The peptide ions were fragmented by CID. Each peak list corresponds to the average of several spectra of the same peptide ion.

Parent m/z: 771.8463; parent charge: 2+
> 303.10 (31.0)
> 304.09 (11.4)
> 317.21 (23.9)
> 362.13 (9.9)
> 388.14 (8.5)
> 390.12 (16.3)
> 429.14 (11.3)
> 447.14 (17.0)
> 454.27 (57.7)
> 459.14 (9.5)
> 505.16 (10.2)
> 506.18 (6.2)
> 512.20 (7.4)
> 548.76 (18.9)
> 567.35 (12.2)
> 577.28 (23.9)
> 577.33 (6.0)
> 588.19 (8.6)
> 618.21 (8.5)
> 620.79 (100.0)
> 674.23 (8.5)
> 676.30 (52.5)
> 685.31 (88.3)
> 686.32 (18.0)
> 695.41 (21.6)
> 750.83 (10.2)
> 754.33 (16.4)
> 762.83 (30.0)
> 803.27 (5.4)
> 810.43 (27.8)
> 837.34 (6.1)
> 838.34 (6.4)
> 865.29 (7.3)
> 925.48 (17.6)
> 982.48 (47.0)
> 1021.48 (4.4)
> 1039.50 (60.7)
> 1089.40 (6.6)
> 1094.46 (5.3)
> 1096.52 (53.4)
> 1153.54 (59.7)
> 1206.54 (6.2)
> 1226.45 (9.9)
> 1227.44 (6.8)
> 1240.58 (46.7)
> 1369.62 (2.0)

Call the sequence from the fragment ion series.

A precursor at m/z 771.8463 with charge 2+ means a neutral mass of 1541.678 Da.

Reading from the C-terminal end, the y series starts at water plus a proton (19.018):
y? 317.21: +298.19 = an unresolved gap
y? 454.27: +137.06 = H
y? 567.35: +113.08 = L/I
y? 695.41: +128.06 = Q
y? 810.43: +115.02 = D
y? 982.48: +172.05 = perhaps D + G (order unknown)
y? 1039.50: +57.02 = G
y? 1096.52: +57.02 = G
y? 1153.54: +57.02 = G
y? 1240.58: +87.04 = S
y? 1369.62: +129.04 = E
Subtract the last y ion from the whole peptide (MH+): 173.07 = M with the terminal +42.01

b ladder from the N-terminus, baseline proton = 1.007:
b? 303.10: +302.09 = an unresolved gap
b? 390.12: +87.02 = S
b? 447.14: +57.02 = G
b? 618.21: +171.07 = perhaps G + N (order unknown)
b? 1089.40: +471.19 = an unresolved gap
b? 1226.45: +137.05 = H
Last b -> MH+ - H2O (whole peptide): 298.22 = an unresolved gap

b 618.21 plus y 982.48 differs from the neutral mass plus two protons by 57.00 = G
b 618.21 plus y 810.43 differs from the neutral mass plus two protons by 115.05 = D

Result: (ac)-MESGGGGDDQLH(298.19 Da), incomplete where a mass is shown. L is written for L/I.

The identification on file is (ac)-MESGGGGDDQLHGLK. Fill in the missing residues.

298.19 Da is GLK, whose residues add up to 298.200.
The whole peptide comes to 1541.678 Da, against 1541.678 measured.

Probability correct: 99%
Matched peaks: 317.21 is y3; 454.27 is y4; 567.35 is y5; 695.41 is y6; 810.43 is y7; 982.48 is y9; 1039.50 is y10; 1096.52 is y11; 548.76 is y11(2+); 1153.54 is y12; 577.28 is y12(2+); 1240.58 is y13; 620.79 is y13(2+); 1369.62 is y14; 685.31 is y14(2+); 303.10 is b2; 390.12 is b3; 447.14 is b4; 618.21 is b7; 1089.40 is b11; 1226.45 is b12; 1021.48 is y10-H2O; 676.30 is y14-H2O(2+); 429.14 is b4-H2O; 362.13 is a3; 762.83 is p-H2O(2+); 304.09 is b2 M+1; 1227.44 is b12 M+1